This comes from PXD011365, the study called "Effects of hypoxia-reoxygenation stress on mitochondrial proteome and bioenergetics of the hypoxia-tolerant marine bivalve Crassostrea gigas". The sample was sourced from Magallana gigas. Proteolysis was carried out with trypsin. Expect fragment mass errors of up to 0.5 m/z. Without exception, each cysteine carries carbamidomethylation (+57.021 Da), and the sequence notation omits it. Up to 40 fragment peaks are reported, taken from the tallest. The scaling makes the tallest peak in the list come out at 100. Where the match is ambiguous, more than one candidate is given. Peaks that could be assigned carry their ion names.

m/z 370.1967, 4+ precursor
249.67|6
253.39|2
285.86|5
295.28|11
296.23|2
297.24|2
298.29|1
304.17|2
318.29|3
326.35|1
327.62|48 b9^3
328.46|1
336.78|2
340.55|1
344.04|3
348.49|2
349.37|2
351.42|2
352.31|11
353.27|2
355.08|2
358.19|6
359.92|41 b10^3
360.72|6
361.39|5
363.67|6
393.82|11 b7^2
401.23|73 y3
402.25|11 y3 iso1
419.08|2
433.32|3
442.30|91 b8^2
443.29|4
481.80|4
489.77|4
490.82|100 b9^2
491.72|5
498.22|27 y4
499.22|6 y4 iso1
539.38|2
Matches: {"SKKEDTPPPPPER": 0.99}
Modified residues: none
Theoretical neutral mass: 1476.7573 Da
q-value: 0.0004
Neutral mass: 1476.758 Da
Stretches of unproven order: S1-P7, P11-R13